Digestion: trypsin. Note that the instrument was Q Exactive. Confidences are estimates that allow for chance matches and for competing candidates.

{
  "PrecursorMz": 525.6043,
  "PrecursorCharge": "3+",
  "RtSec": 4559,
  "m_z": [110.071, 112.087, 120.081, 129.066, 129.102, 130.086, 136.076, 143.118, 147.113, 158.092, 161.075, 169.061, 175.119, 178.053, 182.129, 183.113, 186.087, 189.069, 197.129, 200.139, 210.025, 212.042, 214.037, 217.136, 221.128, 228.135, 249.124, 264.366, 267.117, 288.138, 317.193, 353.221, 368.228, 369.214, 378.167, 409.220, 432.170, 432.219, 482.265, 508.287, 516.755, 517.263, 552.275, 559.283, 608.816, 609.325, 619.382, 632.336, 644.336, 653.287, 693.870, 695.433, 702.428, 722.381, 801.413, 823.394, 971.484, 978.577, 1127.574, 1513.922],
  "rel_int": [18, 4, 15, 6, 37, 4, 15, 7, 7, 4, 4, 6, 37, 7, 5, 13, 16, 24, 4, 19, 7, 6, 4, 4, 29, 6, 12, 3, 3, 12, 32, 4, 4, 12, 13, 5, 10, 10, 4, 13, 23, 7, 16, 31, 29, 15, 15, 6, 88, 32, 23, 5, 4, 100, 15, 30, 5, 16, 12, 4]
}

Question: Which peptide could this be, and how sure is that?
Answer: MGVALARDESIDAAR
Estimated confidence: 0.99

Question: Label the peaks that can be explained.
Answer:
imm R-17	112.09
y1-17	158.09
a2	161.08
y1	175.12
b2	189.07
internal GVA	228.14
b3	288.14
y3	317.19
y4	432.22
y9^2	516.76
y10^2	552.28
y11^2	608.82
y6	632.34
y12^2	644.34
y13^2	693.87
y14^2	722.38

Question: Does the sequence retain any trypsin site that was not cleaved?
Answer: Count: 1. Location: after R7.

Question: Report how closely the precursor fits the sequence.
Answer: Calc. m/z 525.6034, error +1.8 ppm.

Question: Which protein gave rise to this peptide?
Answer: Formate-dependent phosphoribosylglycinamide formyltransferase (purT, Q9HXP3), residues 365 to 379.

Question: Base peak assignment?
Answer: The peak at m/z 722.381 is assigned to y14^2, which represents the last 14 residues (GVALARDESIDAAR), charge 2+.